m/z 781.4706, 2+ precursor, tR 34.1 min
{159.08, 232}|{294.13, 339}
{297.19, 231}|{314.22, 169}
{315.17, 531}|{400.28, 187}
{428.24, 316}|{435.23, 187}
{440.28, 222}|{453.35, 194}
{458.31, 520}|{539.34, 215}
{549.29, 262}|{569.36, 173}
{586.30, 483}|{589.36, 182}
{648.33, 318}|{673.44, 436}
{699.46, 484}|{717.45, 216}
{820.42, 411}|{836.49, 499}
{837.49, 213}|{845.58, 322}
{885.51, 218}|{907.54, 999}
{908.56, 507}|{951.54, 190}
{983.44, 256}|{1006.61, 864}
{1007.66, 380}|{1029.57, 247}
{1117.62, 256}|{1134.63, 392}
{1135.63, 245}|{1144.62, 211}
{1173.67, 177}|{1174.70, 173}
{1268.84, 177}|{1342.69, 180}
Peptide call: KFLAEKPELLVFK
Confidence in the match: high, 90%
Formula: C77H124N16O18
Monoisotopic mass: 1560.9280 Da
Share of listed intensity explained: 11%
Backbone bonds with an ion: 4 of 12
Stretches of unproven order: K1-L3, A4-E5, P7-V11, F12-K13
Assigned peaks:
294.13 → y2
589.36 → b5
717.45 → b6
845.58 → y7
1173.67 → y10
1268.84 → b11

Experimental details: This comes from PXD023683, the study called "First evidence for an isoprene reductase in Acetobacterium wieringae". Sample conditions: organism: enrichment culture (Acetobacterium wieringae and Comamonas sp.); material: cells; medium: H2/bicarbonate minimal medium; treatment: isoprene; time: 10 days. enzyme=trypsin. The spectra come from Orbitrap Fusion Lumos, and fragmentation was by HCD. Expect fragment mass errors of up to 0.5 m/z.